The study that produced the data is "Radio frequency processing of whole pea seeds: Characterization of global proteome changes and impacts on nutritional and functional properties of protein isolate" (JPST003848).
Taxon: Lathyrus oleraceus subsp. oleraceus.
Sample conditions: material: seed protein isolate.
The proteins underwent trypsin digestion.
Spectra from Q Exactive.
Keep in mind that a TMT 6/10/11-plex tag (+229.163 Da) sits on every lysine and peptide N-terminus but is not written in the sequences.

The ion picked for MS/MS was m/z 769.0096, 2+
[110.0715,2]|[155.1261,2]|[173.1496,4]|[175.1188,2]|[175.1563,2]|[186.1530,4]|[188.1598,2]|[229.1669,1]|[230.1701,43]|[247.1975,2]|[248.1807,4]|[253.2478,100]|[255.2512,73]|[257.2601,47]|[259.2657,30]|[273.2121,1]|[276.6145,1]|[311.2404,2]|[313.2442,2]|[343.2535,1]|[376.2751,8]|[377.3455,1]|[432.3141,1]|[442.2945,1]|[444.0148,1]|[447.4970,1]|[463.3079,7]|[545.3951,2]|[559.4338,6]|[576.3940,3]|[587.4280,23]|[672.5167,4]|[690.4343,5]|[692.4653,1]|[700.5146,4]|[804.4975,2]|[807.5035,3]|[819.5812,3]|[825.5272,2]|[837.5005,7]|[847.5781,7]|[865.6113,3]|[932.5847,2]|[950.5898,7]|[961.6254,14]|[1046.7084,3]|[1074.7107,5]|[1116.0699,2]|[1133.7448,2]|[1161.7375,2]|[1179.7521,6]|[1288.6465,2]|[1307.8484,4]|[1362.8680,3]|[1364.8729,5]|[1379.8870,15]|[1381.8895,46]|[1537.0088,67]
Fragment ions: [(376.2751, "y1 +K"), (463.3079, "y2 +S"), (576.3940, "y3 +L"), (690.4343, "y4 +N"), (837.5005, "y5 +F"), (950.5898, "y6 +L"), (587.4280, "b1 +K"), (700.5146, "b2 +L"), (847.5781, "b3 +F"), (961.6254, "b4 +N"), (1074.7107, "b5 +L"), (1161.7375, "b6 +S"), (932.5847, "y6-H2O"), (559.4338, "a1"), (672.5167, "a2"), (819.5812, "a3"), (1046.7084, "a5"), (1133.7448, "a6"), (1537.0088, "parent"), (230.1701, "tag ion")]
Interpretation: KLFNLSK
Probability: 0.99
Modifications: only the fixed ones
Elemental formula: C64[13C]12H128N13[15N]3O16
Theoretical neutral mass: 1536.0008 Da
Mass error: +2.5 ppm
Matched intensity: 37%
Precursor neutral mass: 1536.005 Da